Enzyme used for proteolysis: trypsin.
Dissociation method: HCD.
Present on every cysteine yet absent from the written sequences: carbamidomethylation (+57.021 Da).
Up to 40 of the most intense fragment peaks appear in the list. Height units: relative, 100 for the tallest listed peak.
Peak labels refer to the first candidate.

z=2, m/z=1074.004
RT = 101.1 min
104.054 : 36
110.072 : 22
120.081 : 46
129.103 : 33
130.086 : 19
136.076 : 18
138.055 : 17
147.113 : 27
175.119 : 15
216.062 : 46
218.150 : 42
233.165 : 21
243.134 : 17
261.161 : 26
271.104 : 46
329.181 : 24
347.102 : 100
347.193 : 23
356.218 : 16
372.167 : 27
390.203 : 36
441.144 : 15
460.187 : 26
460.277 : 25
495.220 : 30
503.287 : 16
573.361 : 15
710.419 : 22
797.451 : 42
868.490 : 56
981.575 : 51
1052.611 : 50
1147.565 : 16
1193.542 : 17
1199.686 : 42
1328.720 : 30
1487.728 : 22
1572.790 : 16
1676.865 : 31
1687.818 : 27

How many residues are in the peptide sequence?
The peptide has 19 residues.

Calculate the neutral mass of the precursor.
2145.993 Da, which is the difference m/z − 1.00728 multiplied by 2.

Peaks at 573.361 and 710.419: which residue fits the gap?
The interval measures 137.058 and matches histidine (H), residue mass 137.059.

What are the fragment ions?
347.102: b(3)
868.490: y(8)
981.575: y(9)
1052.611: y(10)
120.081: immonium F
216.062: b(2)
797.451: y(7)
218.150: y(2)
1199.686: y(11)
104.054: immonium M
129.103: y(1)-H2O
1328.720: y(12)
147.113: y(1)
1687.818: y(15)
460.187: b(4)
460.277: y(4)
329.181: y(3)-H2O
347.193: y(3)
710.419: y(6)
110.072: immonium H
130.086: y(1)-NH3
243.134: int(IE)
1572.790: y(14)
356.218: int(LIE)
573.361: y(5)

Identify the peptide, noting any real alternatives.
1. [+43.0058]-DGMLDDEEFALASHLIEAK (very strong)